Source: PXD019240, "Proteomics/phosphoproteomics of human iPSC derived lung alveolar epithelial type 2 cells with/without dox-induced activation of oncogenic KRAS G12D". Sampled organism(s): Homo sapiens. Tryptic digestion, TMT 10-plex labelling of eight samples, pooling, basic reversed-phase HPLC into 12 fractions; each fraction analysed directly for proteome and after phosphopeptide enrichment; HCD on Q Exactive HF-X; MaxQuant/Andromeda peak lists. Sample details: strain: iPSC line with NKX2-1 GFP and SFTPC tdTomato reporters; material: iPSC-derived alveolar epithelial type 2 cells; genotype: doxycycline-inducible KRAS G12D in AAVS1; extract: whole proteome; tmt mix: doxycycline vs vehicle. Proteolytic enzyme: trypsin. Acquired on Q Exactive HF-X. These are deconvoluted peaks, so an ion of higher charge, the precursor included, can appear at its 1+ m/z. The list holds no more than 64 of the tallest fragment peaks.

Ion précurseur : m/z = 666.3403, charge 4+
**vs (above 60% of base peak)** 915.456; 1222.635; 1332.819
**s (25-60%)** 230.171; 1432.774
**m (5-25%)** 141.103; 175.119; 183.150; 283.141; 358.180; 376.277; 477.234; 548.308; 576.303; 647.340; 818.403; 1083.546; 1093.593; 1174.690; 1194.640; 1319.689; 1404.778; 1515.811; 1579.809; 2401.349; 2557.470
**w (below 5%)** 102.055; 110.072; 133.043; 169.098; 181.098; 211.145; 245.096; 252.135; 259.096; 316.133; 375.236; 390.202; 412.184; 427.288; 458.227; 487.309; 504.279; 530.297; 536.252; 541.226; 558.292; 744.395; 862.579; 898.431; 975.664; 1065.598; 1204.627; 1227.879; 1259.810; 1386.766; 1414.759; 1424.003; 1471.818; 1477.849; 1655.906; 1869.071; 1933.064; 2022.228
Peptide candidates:
- (tmt)-C(cam)SVC(cam)K(tmt)EPIM(ox)PAPGQEETVR, near certain, 99%
Bonds covered: 13 of 18
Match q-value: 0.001
Protein match: Lipoma-preferred partner (LPP, Q93052)
Protein's organism: Homo sapiens
Residues the ladder does not order: C4-K5, P10-A11, G13-E15, T17-V18
Identified fragments: y1 = 175.119 | y3 = 375.236 | y4 = 504.279 | y7 = 818.403 | y8 = 915.456 | y8^2 = 458.227 | y10 = 1083.546 | b1 = 390.202 | b2 = 477.234 | b3 = 576.303 | b5 = 1093.593 | b6 = 1222.635 | b7 = 1319.689 | b8 = 1432.774 | b9 = 1579.809 | y8-NH3 = 898.431 | b3-H2O = 558.292 | b6-H2O = 1204.627 | b8-H2O = 1414.759 | b9-CH4SO = 1515.811 | a3 = 548.308 | a5 = 1065.598 | a6 = 1194.640 | a8 = 1404.778 | int PA-CO = 141.103 | int PA = 169.098 | int PI-CO = 183.150 | int PI = 211.145 | int M(ox)P = 245.096 | int EE = 259.096 | int PGQ = 283.141 | int M(ox)PA = 316.133 | int PIM(ox) = 358.180 | int PGQE = 412.184 | int K(tmt)E = 487.309 | int PGQEE = 541.226 | int C(cam)K(tmt)E = 647.340 | int C(cam)K(tmt)EP = 744.395 | immonium E = 102.055 | immonium C(cam) = 133.043 | intact tag = 230.171